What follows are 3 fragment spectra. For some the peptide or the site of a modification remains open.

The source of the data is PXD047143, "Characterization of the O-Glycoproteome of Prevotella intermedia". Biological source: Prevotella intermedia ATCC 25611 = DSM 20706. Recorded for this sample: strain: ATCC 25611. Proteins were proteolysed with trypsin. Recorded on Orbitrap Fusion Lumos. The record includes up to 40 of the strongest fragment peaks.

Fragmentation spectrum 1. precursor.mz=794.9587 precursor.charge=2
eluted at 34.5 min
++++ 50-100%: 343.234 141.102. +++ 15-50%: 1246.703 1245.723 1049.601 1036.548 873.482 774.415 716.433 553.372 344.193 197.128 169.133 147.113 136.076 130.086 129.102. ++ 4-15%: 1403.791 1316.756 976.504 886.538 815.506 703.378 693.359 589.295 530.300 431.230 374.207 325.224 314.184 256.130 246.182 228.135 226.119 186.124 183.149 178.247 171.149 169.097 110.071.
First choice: K(cam)SAPVYAVYPIPVK (80%) / (cam)-KSAPVYAVYPIPVK (10%)
Peak assignments for the first candidate: 147.113 = y1, 246.182 = y2, 343.234 = y3, 553.372 = y5, 716.433 = y6, 815.506 = y7, 886.538 = y8, 1049.601 = y9, 1245.723 = y11, 1316.756 = y12, 1403.791 = y13, 344.193 = b3, 703.378 = b6, 774.415 = b7, 873.482 = b8, 1036.548 = b9, 129.102 = y1-H2O, 130.086 = y1-NH3, 325.224 = y3-H2O, 256.130 = b2-NH3, 141.102 = internal AP-CO, 169.097 = internal AP, 169.133 = internal PV-CO, 197.128 = internal PV, 374.207 = internal YPI, 431.230 = internal APVY, 530.300 = internal PVYAV, 693.359 = internal PVYAVY, 136.076 = immonium Y

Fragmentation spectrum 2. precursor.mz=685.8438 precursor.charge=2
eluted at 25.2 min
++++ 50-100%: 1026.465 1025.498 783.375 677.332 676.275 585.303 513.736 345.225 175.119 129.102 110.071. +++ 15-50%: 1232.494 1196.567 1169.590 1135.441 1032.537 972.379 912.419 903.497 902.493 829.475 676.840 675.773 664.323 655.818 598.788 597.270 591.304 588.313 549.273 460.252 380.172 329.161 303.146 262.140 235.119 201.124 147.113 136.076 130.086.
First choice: (+26)-YRIEGHEDVAR (80%)
Peak assignments: 175.119 = y1, 345.225 = y3, 460.252 = y4, 783.375 = y7, 912.419 = y8, 1025.498 = y9, 591.304 = y10²⁺, 588.313 = b4, 1026.465 = b8, 513.736 = b8²⁺, 1196.567 = b10, 598.788 = b10²⁺, 329.161 = b2-NH3, 676.840 = p-H2O²⁺, 677.332 = p-NH3²⁺, 110.071 = immonium H, 136.076 = immonium Y

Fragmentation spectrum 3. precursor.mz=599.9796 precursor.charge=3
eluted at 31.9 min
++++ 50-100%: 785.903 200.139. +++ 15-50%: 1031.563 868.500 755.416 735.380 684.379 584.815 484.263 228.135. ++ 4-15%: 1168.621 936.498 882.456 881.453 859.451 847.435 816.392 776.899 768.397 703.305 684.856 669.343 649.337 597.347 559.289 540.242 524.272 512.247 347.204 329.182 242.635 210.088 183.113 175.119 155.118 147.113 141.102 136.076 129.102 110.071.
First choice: NITTAEHYLASIHATR (75%)
Peak assignments: 175.119 = y1, 347.204 = y3, 484.263 = y4, 242.635 = y4²⁺, 597.347 = y5, 684.379 = y6, 755.416 = y7, 868.500 = y8, 1031.563 = y9, 1168.621 = y10, 584.815 = y10²⁺, 649.337 = y11²⁺, 684.856 = y12²⁺, 735.380 = y13²⁺, 785.903 = y14²⁺, 524.272 = y14³⁺, 228.135 = b2, 329.182 = b3, 776.899 = y14-H2O²⁺, 200.139 = a2, 110.071 = immonium H, 136.076 = immonium Y